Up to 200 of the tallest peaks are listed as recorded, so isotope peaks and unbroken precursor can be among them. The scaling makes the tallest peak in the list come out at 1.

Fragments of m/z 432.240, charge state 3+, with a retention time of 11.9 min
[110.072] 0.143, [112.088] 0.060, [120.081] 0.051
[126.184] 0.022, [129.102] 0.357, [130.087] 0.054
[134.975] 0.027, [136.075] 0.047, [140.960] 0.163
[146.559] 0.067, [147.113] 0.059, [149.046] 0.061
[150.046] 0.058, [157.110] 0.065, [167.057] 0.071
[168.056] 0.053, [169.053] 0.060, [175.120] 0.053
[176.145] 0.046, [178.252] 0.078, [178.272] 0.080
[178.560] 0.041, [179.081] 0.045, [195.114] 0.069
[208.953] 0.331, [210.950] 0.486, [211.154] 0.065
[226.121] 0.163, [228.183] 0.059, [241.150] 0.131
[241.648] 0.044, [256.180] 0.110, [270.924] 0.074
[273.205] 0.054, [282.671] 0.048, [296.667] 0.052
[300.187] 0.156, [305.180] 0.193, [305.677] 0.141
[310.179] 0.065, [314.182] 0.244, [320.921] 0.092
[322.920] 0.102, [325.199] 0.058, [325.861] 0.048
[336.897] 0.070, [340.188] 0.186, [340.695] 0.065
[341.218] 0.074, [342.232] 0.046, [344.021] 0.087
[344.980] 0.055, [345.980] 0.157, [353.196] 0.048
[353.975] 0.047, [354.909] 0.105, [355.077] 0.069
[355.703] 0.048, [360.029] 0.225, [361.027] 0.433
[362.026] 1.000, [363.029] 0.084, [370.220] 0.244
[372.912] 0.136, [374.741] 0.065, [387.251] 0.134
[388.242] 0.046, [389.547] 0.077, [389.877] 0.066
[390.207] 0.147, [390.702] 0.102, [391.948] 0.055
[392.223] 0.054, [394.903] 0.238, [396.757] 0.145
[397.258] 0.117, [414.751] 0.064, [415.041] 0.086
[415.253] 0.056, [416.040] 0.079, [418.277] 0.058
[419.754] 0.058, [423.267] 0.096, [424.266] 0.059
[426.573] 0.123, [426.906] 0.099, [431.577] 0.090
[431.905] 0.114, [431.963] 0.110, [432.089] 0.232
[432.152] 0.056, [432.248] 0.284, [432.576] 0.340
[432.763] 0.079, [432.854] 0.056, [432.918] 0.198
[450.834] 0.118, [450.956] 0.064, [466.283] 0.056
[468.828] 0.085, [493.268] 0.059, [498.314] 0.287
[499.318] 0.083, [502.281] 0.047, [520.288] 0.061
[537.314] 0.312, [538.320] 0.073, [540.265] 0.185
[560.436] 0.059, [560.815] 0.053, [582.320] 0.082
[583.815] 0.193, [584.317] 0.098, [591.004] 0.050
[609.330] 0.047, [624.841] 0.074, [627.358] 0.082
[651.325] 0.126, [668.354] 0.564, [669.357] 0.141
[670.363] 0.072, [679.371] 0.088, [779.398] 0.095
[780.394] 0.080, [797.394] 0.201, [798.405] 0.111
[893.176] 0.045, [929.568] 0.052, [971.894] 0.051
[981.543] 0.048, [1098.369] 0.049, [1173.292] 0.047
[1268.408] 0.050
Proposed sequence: RVNKEMARYK
Confidence: high, 99%
Mods: none; Molecular formula: C55H95N19O15S; Matched intensity: 24%; Cleavages seen: 7 of 9; Precursor neutral mass: 1293.698 Da; Residues the ladder does not order: R1-V2, A7-R8
Matched peaks:
  112.088 R-NH3 immonium
  129.102 y1-H2O
  130.087 y1-NH3
  136.075 Y immonium
  147.113 y1
  228.183 a2
  241.150 b4-NH3 2+
  256.180 b2
  305.180 b5-H2O 2+
  310.179 y2
  314.182 b5 2+
  353.196 b3-NH3
  370.220 b3
  493.268 b8 2+
  498.314 b4
  499.318 b4 13C
  520.288 y4-NH3
  537.314 y4
  538.320 y4 13C
  627.358 b5
  651.325 y5-NH3
  668.354 y5
  669.357 y5 13C
  670.363 y5 13C2
  797.394 y6

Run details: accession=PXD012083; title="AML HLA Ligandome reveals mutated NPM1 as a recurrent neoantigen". Taxonomy: Homo sapiens. Sample details: clinical group: acute myeloid leukemia; extract: HLA-bound peptides (immunoprecipitation). Sample preparation did not include digestion with a protease. Fragmentation = HCD.